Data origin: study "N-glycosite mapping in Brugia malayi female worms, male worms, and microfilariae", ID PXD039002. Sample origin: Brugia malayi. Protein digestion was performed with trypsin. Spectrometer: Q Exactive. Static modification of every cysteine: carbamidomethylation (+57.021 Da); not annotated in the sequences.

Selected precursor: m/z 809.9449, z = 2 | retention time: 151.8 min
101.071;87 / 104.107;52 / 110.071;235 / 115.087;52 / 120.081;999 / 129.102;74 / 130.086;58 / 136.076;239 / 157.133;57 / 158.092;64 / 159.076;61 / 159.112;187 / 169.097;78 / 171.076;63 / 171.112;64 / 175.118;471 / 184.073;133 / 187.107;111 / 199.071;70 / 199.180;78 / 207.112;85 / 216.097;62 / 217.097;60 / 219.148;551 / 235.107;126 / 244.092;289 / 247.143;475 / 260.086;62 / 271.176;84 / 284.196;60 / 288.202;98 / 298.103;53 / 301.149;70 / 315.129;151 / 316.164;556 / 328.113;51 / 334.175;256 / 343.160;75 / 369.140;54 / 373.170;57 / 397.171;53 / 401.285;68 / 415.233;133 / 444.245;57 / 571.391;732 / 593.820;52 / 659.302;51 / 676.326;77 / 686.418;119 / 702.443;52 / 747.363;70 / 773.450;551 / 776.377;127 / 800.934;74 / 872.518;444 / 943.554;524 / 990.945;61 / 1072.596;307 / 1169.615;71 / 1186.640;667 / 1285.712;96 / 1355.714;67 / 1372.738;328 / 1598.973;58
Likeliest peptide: VFSVNEAVSDGLLIR
Assignment confidence: 0.99
Mods: none
Formula: C72H119N19O23
Theoretical neutral mass: 1617.8726 Da
Precursor error: +1.6 ppm
Backbone bonds with an ion: 12 of 14
Organism: Brugia malayi
Precursor neutral mass: 1617.875 Da
Fragment matches:
* 175.118 = y1+
* 288.202 = y2+
* 401.285 = y3+
* 571.391 = y5+
* 686.418 = y6+
* 773.450 = y7+
* 872.518 = y8+
* 943.554 = y9+
* 1072.596 = y10+
* 1186.640 = y11+
* 593.820 = y11++
* 1285.712 = y12+
* 1372.738 = y13+
* 247.143 = b2+
* 334.175 = b3+
* 676.326 = b6+
* 747.363 = b7+
* 158.092 = y1-NH3+
* 271.176 = y2-NH3+
* 1169.615 = y11-NH3+
* 1355.714 = y13-NH3+
* 316.164 = b3-H2O+
* 415.233 = b4-H2O+
* 659.302 = b6-NH3+
* 219.148 = a2+
* 800.934 = prec-H2O++
* 159.112 = int. SV-CO
* 169.097 = int. SV-H2O
* 171.112 = int. AV
* 187.107 = int. SV
* 207.112 = int. FS-CO
* 216.097 = int. NE-CO
* 217.097 = int. FS-H2O
* 235.107 = int. FS
* 244.092 = int. NE
* 260.086 = int. SDG
* 284.196 = int. GLL
* 301.149 = int. SVN
* 315.129 = int. NEA
* 343.160 = int. VNE
* 373.170 = int. AVSD
* 120.081 = immonium F